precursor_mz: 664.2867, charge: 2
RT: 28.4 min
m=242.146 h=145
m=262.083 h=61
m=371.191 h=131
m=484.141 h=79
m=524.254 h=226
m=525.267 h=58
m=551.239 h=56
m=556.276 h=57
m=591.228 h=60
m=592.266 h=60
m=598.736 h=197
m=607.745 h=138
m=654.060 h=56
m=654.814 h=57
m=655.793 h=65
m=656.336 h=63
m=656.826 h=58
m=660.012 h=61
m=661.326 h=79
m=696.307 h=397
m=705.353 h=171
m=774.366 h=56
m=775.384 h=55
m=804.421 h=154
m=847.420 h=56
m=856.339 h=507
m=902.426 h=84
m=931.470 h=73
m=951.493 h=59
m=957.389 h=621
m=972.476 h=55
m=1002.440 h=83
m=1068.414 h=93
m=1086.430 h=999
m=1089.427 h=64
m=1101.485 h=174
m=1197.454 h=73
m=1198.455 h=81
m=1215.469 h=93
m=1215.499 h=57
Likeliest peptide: IQETC(cam)GDWYR
Certainty: 99%
Modified residues: carbamidomethylation on C5; Chemical formula: C57H82N16O19S; Precursor mass error: -5.6 ppm; Source protein: Dedicator of cytokinesis protein 2 (DOCK2, Q92608); Protein positions: 37-46; Species: Homo sapiens
Marked peaks:
ion	m/z
b2	242.146
internal-TC(cam)	262.083
b3	371.191
y3	524.254
y9-H2O^2+	598.736
y9^2+	607.745
y5	696.307
y6	856.339
y7	957.389
y8-H2O	1068.414
y8	1086.430
y9-NH3	1197.454
y9-NH3 13C	1198.455

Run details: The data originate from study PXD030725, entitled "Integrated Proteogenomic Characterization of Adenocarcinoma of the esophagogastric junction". The specimen is from Homo sapiens. Tissue ground under liquid nitrogen, lysed, TCA precipitated, trypsin digested; phosphopeptides enriched by IMAC; nanoElute reversed-phase gradient, timsTOF Pro in PASEF mode. Sample details: material: esophagogastric junction tissue. For digestion, trypsin was used.